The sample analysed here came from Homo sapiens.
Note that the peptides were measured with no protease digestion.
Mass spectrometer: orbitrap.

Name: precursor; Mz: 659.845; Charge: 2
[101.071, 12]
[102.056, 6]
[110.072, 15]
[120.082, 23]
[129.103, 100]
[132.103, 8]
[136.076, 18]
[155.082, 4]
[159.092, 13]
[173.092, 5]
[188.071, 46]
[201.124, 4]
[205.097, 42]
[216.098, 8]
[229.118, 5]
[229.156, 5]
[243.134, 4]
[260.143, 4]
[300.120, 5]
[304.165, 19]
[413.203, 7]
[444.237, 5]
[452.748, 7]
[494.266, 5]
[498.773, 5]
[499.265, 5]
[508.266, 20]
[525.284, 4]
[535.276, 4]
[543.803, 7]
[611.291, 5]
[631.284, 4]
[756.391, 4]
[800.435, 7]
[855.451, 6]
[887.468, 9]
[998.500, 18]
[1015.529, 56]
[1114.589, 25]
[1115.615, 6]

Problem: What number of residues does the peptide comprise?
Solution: It contains 11 residues.

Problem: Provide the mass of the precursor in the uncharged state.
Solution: Take the m/z, subtract 1.00728, multiply what remains by 2, and you get 1317.675 Da.

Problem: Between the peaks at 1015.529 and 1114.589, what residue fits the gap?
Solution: Measured gap 99.060 versus residue mass 99.068: a match to valine (V).

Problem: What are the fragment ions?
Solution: 101.071 is immonium Q; 159.092 is immonium W; 201.124 is LS internal; 205.097 is y1; 216.098 is SQ internal; 229.118 is DL internal; 260.143 is b2; 300.120 is PSD internal; 304.165 is y2; 413.203 is PSDL internal; 444.237 is b8²⁺; 499.265 is b9-H2O²⁺; 508.266 is b9²⁺; 800.435 is b7; 887.468 is b8; 998.500 is b9-NH3; 1015.529 is b9; 1114.589 is b10

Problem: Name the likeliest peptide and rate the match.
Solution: KMKPSDLSQVW - 99%

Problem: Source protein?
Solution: CCR4-NOT transcription complex subunit 1 (CNOT1, A5YKK6), residues 823 to 833.

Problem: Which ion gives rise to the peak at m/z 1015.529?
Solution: What appears at m/z 1015.529 is b9, namely the first 9 residues (KMKPSDLSQ), charge 1+.

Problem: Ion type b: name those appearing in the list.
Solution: b2, b7, b8, b9 and b10.